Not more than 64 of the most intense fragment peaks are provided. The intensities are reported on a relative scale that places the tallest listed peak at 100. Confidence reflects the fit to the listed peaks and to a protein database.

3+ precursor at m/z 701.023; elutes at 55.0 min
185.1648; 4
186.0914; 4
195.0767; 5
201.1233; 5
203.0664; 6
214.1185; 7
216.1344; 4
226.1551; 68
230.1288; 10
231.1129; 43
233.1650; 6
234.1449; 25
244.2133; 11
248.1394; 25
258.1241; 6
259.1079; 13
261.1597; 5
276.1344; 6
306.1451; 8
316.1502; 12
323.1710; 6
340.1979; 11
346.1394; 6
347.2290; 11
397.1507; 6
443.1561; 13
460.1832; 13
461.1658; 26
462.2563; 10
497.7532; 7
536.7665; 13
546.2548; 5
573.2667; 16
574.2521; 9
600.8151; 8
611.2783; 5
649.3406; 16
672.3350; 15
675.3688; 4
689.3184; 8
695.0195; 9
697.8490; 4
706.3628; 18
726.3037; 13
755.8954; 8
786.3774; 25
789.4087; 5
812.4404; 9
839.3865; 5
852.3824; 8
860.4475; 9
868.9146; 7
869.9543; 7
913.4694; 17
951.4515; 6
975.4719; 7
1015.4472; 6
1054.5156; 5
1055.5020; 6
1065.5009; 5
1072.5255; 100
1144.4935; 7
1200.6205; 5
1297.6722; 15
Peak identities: 234.1449 = y(2), 347.2290 = y(3), 462.2563 = y(4), 675.3688 = y(6), 789.4087 = y(7), 860.4475 = y(8), 975.4719 = y(9), 1072.5255 = y(10), 536.7665 = y(10)++, 1200.6205 = y(11), 600.8151 = y(11)++, 1297.6722 = y(12), 649.3406 = y(12)++, 706.3628 = y(13)++, 755.8954 = y(14)++, 812.4404 = y(15)++, 869.9543 = y(16)++, 913.4694 = y(17)++, 276.1344 = b(2), 216.1344 = y(2)-H2O, 1054.5156 = y(10)-H2O, 1055.5020 = y(10)-NH3, 697.8490 = y(13)-NH3++, 258.1241 = b(2)-H2O, 259.1079 = b(2)-NH3, 346.1394 = b(3)-NH3, 460.1832 = b(4)-H2O, 461.1658 = b(4)-NH3, 573.2667 = b(5)-H2O, 574.2521 = b(5)-NH3, 672.3350 = b(6)-H2O, 786.3774 = b(7)-H2O, 868.9146 = b(16)-H2O++, 248.1394 = a(2), 695.0195 = p-H2O+++, 201.1233 = internal-IS, 203.0664 = internal-SD, 214.1185 = internal-VN, 226.1551 = internal-PK, 316.1502 = internal-SDL, 340.1979 = internal-NPK, 611.2783 = internal-PDANNV
Plausible peptides:
1) QFSDLVNPKPDANNVDISK (99%)
Mods: none
Theoretical neutral mass: 2100.0487 Da
Backbone bonds with an ion: 15 of 18
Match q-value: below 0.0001
Order not fixed by the main ion series: Q1-F2, N14-V15, S18-K19

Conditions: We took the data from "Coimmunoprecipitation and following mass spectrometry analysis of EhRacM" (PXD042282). Source organism: Entamoeba histolytica HM-1:IMSS. Recorded for this sample: strain: HM-1:IMSS; material: trophozoites; genotype: HA-EhRacM overexpression; treatment: DSP crosslinking; medium: BIS medium; extract: anti-HA co-immunoprecipitation eluate. Protein digestion was performed with trypsin. Mass spectrometer: Orbitrap Fusion Lumos.